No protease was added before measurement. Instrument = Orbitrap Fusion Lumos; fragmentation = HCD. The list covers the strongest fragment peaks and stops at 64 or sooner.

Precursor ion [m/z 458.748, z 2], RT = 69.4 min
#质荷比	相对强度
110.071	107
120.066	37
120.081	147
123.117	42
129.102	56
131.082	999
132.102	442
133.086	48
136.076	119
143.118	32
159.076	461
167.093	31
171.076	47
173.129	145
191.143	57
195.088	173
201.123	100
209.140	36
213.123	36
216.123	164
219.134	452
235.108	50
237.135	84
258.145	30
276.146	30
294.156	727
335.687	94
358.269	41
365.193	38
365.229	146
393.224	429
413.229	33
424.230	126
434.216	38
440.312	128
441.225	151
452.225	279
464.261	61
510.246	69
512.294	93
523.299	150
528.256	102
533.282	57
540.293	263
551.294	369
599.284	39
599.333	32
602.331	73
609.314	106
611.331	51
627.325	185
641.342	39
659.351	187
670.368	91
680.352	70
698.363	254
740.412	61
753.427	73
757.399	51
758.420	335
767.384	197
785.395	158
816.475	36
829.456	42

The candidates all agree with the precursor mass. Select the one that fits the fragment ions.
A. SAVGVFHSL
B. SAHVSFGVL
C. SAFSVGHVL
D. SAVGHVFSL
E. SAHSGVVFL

Chosen: D (SAVGHVFSL). The number of matched b and y ions is 10 for A, 5 for B, 5 for C, 12 for D and 5 for E.

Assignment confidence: 0.99
Peaks accounted for:
110.071 Imm-H
120.081 Imm-F
131.082 a2
132.102 y1
159.076 b2
167.093 internal GH-CO
195.088 internal GH
201.123 y2-H2O
209.140 internal HV-CO
219.134 y2
235.108 internal FS
237.135 internal HV
258.145 b3
294.156 internal VGH
365.193 internal AVGH
393.224 internal VGHV
424.230 a5
434.216 b5-H2O
441.225 internal GHVF
452.225 b5
523.299 a6
533.282 b6-H2O
551.294 b6
602.331 y5
641.342 y6-H2O
659.351 y6
670.368 a7
680.352 b7-H2O
698.363 b7
740.412 y7-H2O
757.399 a8
758.420 y7
767.384 b8-H2O
785.395 b8
829.456 y8